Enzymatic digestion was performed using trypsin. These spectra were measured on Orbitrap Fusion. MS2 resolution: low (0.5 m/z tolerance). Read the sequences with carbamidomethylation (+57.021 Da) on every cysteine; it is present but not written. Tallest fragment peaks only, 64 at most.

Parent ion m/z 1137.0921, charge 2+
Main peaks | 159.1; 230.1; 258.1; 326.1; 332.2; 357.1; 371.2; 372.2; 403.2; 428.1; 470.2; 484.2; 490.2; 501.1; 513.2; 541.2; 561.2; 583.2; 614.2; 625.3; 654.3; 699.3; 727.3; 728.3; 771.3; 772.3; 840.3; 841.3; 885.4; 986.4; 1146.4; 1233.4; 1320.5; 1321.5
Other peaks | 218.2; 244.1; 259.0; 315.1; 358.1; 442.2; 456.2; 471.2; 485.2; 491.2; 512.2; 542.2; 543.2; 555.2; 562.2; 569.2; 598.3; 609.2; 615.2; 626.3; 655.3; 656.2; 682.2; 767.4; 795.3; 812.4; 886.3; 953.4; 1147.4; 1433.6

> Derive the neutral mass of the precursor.
That works out to 2272.170 Da: (m/z − 1.00728) × 2.

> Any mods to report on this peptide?
No, there is none to report.

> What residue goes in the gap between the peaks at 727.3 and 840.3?
gap=113.0; residue=leucine or isoleucine (L/I); residue mass=113.1

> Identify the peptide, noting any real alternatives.
WAIIGWLISSCTNPIASANAK
Conf.: 99%
Competing matches: nothing close

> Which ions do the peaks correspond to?
218.2	y2
230.1	a2
258.1	b2
315.1	y3-NH3
332.2	y3
371.2	b3
372.2	b3 M+1
403.2	y4
456.2	a4
484.2	b4
490.2	y5
491.2	y5 M+1
513.2	a5
541.2	b5
561.2	y6
562.2	y6 M+1
699.3	a6
727.3	b6
728.3	b6 M+1
771.3	y8
772.3	y8 M+1
812.4	a7
840.3	b7
841.3	b7 M+1
885.4	y9
886.3	y9 M+1
953.4	b8
986.4	y10
1146.4	y11
1147.4	y11 M+1
1233.4	y12
1320.5	y13
1321.5	y13 M+1
1433.6	y14